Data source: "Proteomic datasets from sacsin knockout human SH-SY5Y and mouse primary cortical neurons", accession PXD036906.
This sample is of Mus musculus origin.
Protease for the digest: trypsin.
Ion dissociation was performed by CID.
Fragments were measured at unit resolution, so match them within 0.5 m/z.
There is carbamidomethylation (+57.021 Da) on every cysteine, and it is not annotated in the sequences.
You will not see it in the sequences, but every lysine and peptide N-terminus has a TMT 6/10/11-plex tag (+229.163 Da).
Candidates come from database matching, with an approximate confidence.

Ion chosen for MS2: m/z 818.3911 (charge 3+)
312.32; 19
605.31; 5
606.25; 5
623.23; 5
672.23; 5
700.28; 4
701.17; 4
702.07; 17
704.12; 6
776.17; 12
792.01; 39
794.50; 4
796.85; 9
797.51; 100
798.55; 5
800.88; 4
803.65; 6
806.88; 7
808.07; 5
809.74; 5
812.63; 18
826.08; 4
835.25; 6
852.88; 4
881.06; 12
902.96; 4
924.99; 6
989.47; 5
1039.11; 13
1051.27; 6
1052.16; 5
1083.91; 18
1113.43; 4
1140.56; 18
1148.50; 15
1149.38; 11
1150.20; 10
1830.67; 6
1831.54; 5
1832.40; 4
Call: FVEVMSEYNATQSDYRER, probable
PTMs: only the fixed ones
Theoretical neutral mass: 2452.1532 Da
Precursor mass error: -0.7 ppm
Backbone bonds with an ion: 8 of 17
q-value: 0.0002
Protein match: Syntaxin-1A (Stx1a, O35526)
Organism: Mus musculus
Neutral mass: 2452.151 Da
Order not shown by the fragments: S6-E7, Y8-A10, T11-D14, Y15-R18
Explained peaks:
mz,ion
312.32,y4 2+
605.31,b3
606.25,y4-NH3
623.23,y4
700.28,b10 2+
702.07,y11 2+
704.12,b4
800.88,y13-H2O 2+
809.74,y13 2+
812.63,precursor-H2O 3+
835.25,b5
924.99,y15 2+
989.47,y16 2+
1039.11,y17 2+
1051.27,b7
1830.67,b14
1831.54,b14 M+1